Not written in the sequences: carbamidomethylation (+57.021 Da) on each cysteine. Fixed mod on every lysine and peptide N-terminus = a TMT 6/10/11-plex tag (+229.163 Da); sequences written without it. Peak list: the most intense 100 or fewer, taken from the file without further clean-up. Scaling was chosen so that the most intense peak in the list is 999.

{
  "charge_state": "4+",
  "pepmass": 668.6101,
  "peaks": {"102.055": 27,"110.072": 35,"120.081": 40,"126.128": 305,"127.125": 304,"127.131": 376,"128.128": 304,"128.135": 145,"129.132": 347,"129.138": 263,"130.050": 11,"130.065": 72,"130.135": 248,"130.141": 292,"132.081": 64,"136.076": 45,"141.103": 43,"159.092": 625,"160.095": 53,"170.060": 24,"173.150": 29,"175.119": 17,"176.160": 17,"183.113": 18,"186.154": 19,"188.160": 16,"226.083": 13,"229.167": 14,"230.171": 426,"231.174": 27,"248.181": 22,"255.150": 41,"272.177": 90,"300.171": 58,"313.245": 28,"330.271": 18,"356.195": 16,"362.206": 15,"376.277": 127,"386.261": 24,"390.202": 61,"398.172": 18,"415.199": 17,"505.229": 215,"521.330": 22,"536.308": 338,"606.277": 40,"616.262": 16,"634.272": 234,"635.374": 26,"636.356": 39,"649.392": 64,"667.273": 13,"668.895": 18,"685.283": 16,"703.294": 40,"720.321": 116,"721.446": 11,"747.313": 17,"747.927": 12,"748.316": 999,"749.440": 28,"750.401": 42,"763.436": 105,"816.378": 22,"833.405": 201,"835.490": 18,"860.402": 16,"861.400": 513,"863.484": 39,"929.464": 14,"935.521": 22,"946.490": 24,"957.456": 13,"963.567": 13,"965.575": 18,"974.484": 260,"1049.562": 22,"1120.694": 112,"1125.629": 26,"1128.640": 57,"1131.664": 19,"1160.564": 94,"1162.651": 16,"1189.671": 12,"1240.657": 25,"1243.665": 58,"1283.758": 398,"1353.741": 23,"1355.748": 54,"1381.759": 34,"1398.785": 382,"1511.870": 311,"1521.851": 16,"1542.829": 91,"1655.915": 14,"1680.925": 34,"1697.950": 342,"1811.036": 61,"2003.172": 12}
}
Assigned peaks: y1 +K at 376.277, y2 +C at 536.308, y3 +I at 649.392, y4 +N at 763.436, y5 +K at 1120.694, y6 +Y at 1283.758, y7 +D at 1398.785, y8 +L at 1511.870, y9 +W at 1697.950, y10 +L at 1811.036, b1 +C at 390.202, b2 +D at 505.229, b3 +E at 634.272, b4 +N at 748.316, b5 +I at 861.400, b6 +L at 974.484, b7 +W at 1160.564, y7-NH3 at 1381.759, y8-NH3++ at 747.927, y9-NH3 at 1680.925, b3-H2O at 616.262, b6-NH3 at 957.456, b11-NH3++ at 946.490, a1 at 362.206, a3 at 606.277, a4 at 720.321, a5 at 833.405, int(LW-CO) at 272.177, int(LW) at 300.171, int(WLD) at 415.199, int(YK) at 521.330, int(YKN) at 635.374, int(DYK) at 636.356, int(LDYK) at 749.440, int(DYKN) at 750.401, immonium E at 102.055, immonium Y at 136.076, immonium W at 159.092, cleaved tag at 230.171, reporter at 126.128, reporter at 127.125, reporter at 127.131, reporter at 128.128, reporter at 128.135, reporter at 129.132, reporter at 129.138, reporter at 130.135, reporter at 130.141, immonium W 13C at 160.095, cleaved tag 13C at 231.174
Shortlist:
#1 CDENILWLDYKNICK, confident, 99%
Modifications: only the fixed ones; Precursor mass error: -0.2 ppm; Share of listed intensity explained: 87%; Bond coverage: 14 of 14; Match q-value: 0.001; Protein: Pyruvate kinase PKM (PKM, P14618); Location: 152-166; Observed mass: 2670.411 Da; Order not fixed by the main ion series: none

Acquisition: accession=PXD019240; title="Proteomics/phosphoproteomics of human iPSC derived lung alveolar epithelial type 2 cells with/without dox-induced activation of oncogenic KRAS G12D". The origin of the sample is Homo sapiens. Protein cleavage by trypsin. For these measurements the instrument was Q Exactive HF-X. Note that fragments of known charge are reported as if singly charged.